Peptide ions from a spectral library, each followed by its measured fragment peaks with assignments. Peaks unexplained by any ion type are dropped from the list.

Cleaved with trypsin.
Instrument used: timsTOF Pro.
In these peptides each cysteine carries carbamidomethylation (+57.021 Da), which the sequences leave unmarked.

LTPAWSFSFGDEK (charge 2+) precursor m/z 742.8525
258.146	2	y2-H2O+
595.274	4	y5+
656.337	2	b6+
665.281	4	y6-NH3+
677.307	6	y12-H2O++
682.301	14	y6+
829.360	14	y7+
898.377	4	y8-H2O+
916.397	30	y8+
1102.479	30	y9+
1155.503	2	y10-H2O+
1173.513	19	y10+
1270.565	100	y11+
1371.606	28	y12+
ID confidence: 99%

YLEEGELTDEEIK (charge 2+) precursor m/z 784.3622
249.160	21	a2+
406.195	17	b3+
535.238	10	b4+
633.314	12	y5+
646.289	32	y11++
721.304	15	b6+
734.354	44	y6+
847.433	46	y7+
1144.526	14	y10-H2O+
1145.529	16	y10-NH3+
1162.547	46	y10+
1273.595	9	y11-H2O+
1291.581	100	y11+
1404.662	54	y12+
ID confidence: 99%

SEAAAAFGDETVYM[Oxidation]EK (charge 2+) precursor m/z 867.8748
331.157	8	a4+
341.142	15	b4-H2O+
359.157	23	b4+
402.199	11	a5+
412.183	33	b5-H2O+
430.192	28	b5+
483.218	28	b6-H2O+
501.229	41	b6+
586.250	33	y4+
630.287	18	b7-H2O+
648.292	48	b7+
653.279	9	y11++
685.313	17	y5+
705.322	13	b8+
759.834	16	y14++
786.370	9	y6+
820.349	17	b9+
915.408	34	y7+
1030.437	22	y8+
1032.421	11	b11-H2O+
1050.434	12	b11+
1087.454	100	y9+
1234.520	84	y10+
1305.560	90	y11+
1376.596	27	y12+
1459.600	23	b14+
ID confidence: 99%

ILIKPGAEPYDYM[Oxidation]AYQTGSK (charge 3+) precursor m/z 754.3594
376.151	17	internal PYD
392.211	20	y4+
503.245	20	y5-NH3+
520.273	33	y5+
524.216	29	y9-NH3++
683.335	62	y6+
733.039	67	p-CH4SO+++
748.370	15	p-H2O+++
822.503	97	b8+
901.406	100	y8+
961.419	21	y17++
1064.465	26	y9+
1179.487	44	y10+
1179.641	21	b11-H2O+
1197.649	53	b11+
1198.649	57	b11+ 13C
1439.597	21	y12+
1776.774	29	y16-NH3+
1793.746	76	y16+
1970.951	25	b17+
ID confidence: 90%

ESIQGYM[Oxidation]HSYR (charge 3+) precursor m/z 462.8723
349.147	8	internal QGY
425.208	56	y3+
520.218	33	y8-H2O++
520.720	57	y8-NH3++
544.266	8	y4-H2O+
562.272	81	y4+
585.779	32	y9++
645.308	43	y5-CH4SO+
709.298	40	y5+
808.370	11	y6-CH4SO+
929.392	100	y7+
1040.410	8	y8-NH3+
1057.452	44	y8+
ID confidence: 99%